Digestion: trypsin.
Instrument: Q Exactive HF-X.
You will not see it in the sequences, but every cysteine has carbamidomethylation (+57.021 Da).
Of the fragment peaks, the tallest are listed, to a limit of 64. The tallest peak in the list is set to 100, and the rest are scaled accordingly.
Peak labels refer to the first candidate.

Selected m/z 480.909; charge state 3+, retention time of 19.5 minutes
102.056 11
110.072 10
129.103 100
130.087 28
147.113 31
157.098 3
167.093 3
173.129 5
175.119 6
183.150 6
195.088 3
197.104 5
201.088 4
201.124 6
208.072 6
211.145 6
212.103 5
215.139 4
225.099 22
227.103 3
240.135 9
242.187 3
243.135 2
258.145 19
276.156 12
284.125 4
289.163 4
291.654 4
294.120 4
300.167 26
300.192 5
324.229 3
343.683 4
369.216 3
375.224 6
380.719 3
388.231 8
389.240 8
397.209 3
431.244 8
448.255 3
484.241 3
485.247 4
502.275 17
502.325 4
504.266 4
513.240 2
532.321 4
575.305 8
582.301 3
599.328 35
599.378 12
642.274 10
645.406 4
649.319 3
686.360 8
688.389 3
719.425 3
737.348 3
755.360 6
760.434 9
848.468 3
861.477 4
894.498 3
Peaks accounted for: y1 = 175.119, y2 = 289.163, y3 = 388.231, y4 = 502.275, y5 = 599.328, y5^2+ = 300.167, y6 = 686.360, y6^2+ = 343.683, b6 = 642.274, b7 = 755.360, y4-NH3 = 485.247, y5-NH3 = 582.301, y5-NH3^2+ = 291.654, b5-H2O^2+ = 284.125, b7-H2O = 737.348, int GLS-H2O = 240.135, int GLS = 258.145, int PEGL = 397.209, int PEGLS = 484.241, E immonium = 102.056
Possible identities:
- DDKPEGLSPNVNR | 99%
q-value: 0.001 | Stretches of unproven order: D1-G6